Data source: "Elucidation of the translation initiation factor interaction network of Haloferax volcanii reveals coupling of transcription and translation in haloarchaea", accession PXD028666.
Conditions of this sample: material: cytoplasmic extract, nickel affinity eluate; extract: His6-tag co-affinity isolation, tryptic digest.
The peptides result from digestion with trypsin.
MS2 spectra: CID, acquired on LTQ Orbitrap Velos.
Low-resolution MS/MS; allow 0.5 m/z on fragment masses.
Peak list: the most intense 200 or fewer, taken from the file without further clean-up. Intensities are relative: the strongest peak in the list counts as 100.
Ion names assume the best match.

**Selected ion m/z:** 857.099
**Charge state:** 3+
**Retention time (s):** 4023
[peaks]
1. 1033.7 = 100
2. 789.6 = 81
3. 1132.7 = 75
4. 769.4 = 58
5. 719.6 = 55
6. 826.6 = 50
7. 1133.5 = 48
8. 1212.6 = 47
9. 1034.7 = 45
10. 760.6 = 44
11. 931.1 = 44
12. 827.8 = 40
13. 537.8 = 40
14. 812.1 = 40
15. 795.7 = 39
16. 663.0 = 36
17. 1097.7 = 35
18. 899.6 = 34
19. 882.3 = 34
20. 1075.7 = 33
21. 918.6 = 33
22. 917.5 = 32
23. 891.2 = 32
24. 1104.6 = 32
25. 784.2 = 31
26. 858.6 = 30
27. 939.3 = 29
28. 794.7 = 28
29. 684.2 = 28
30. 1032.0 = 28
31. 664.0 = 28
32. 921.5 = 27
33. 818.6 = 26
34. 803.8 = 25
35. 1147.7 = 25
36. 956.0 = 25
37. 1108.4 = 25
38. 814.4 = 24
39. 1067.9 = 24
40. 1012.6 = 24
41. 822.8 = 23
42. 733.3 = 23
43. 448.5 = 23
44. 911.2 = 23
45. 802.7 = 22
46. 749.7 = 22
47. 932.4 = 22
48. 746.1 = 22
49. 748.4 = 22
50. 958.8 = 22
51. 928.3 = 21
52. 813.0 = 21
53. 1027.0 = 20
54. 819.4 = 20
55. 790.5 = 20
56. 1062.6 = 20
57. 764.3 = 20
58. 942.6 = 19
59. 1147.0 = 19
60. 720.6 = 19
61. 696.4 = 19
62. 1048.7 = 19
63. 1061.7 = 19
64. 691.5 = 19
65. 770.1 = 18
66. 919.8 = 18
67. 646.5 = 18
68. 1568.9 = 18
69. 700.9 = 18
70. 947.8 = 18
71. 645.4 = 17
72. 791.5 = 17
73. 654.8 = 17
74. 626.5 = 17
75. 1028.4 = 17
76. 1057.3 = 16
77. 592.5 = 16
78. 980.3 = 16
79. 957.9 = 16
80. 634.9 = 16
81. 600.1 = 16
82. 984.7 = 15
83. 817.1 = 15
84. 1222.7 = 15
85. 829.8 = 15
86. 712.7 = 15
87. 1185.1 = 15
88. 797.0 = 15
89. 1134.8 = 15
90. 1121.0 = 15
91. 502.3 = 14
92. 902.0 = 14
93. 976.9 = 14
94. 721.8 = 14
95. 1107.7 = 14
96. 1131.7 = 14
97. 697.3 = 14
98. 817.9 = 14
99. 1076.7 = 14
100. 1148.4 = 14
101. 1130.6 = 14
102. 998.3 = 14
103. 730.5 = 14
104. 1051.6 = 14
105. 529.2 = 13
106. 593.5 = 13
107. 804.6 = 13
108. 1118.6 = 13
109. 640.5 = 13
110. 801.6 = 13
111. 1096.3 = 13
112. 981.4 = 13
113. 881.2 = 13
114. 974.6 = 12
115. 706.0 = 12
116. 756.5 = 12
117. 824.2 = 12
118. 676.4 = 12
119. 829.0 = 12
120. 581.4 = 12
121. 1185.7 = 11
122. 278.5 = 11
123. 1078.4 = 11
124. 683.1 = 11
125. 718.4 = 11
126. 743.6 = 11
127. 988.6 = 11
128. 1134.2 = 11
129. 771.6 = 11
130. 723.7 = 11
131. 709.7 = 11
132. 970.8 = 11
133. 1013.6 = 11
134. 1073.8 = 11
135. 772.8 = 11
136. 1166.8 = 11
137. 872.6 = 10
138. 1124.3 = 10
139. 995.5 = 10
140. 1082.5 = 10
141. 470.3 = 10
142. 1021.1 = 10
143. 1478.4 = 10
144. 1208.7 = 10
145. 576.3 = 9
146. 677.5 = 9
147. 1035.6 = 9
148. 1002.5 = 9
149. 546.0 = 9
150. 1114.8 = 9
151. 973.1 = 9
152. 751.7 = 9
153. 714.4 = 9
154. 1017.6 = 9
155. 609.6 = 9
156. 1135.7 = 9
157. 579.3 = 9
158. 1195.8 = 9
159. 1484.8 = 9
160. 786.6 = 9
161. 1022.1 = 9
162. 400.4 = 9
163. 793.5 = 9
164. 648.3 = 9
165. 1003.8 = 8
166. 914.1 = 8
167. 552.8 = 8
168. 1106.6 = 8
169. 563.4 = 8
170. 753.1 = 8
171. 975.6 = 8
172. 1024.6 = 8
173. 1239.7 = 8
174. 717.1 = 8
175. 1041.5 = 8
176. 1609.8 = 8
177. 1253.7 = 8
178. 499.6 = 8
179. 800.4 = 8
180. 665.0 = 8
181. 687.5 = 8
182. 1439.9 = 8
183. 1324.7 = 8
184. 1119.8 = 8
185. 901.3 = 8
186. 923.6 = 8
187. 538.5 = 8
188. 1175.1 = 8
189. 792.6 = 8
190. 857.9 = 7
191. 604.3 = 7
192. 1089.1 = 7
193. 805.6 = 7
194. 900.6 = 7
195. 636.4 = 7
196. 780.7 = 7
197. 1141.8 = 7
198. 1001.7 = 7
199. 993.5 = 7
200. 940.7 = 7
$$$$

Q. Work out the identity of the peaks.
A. 1033.7 (y_10+); 789.6 (y_8+); 1132.7 (y_11+); 719.6 (b_13++); 826.6 (b_15++); 1133.5 (y_11+ isotope); 1212.6 (b_23++); 1034.7 (y_10+ isotope); 663.0 (b_12++); 899.6 (b_8+); 918.6 (y_9+); 891.2 (b_16++); 784.2 (y_22+++); 448.5 (y_4+); 790.5 (y_8+ isotope); 696.4 (b_6-NH3+); 1061.7 (b_20++); 581.4 (b_5-H2O+); 1324.7 (b_12+); 1175.1 (y_22++); 604.3 (y_6+)

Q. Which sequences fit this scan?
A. GYIKHNGEPAQEIVDEGQGVAVMK
Match confidence: 0.99

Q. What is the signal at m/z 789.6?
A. The signal at m/z 789.6 is annotated y_8+: the last 8 residues (GQGVAVMK), charge 1+.

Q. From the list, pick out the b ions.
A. b8, b12, b13, b15, b16, b20 and b23.